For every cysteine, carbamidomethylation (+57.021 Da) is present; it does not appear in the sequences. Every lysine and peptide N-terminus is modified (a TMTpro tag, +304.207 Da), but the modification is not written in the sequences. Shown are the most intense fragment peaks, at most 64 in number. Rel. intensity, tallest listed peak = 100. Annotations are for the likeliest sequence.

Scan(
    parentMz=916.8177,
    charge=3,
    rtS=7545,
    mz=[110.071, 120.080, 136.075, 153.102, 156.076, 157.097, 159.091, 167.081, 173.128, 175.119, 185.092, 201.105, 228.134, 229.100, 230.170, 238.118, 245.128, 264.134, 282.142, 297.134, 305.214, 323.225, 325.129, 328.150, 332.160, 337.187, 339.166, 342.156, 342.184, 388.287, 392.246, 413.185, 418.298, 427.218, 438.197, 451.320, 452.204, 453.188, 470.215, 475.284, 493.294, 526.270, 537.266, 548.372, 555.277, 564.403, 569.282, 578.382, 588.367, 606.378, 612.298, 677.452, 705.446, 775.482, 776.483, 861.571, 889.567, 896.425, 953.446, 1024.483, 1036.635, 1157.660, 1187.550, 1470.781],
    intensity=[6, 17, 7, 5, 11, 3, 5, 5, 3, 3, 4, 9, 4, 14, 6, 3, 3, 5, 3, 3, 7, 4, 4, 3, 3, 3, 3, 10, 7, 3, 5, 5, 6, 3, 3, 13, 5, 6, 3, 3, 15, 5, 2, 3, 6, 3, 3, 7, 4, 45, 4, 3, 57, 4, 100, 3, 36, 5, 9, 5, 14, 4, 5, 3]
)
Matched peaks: y1 (156.076), y2 (342.156), y3 (470.215), y4 (569.282), y7 (896.425), y8 (953.446), y9 (1024.483), y10 (1187.550), b1 (392.246), b2 (493.294), b3 (606.378), b4 (705.446), b5 (776.483), b6 (889.567), b7 (1036.635), y3-18 (452.204), y3-17 (453.188), b2-18 (475.284), b3-18 (588.367), a3 (578.382), a4 (677.452), a6 (861.571), internal-PS-28 (157.097), internal-PS-18 (167.081), internal-PS (185.092), internal-PM-28 (201.105), internal-VQ (228.134), internal-PM (229.100), internal-FP (245.128), internal-PTE (328.150), internal-FPS (332.160), internal-PML (342.184), internal-PSPM (413.185), internal-PTEV (427.218), internal-PSPML (526.270), internal-PTEVQ (555.277), H immonium (110.071), F immonium (120.080), Y immonium (136.075), W immonium (159.091), intact tag (305.214)
Peptide call: STIVAIFPSPMLYAGPTEVQWH, probability 99%
Mods: only the fixed ones
Bonds covered: 15 of 21
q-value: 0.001
Neutral mass: 2747.431 Da
Residues whose order the peaks leave open: P8-L12, P16-E18

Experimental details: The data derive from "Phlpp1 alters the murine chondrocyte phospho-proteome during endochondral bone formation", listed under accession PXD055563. The material is from Mus musculus. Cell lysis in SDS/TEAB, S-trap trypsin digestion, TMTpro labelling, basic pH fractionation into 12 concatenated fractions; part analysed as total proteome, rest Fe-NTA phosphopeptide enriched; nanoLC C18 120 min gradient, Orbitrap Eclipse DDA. Sample details: material: chondrocytes; extract: total protein (unenriched); fraction: 08. The peptides come from proteins digested with trypsin.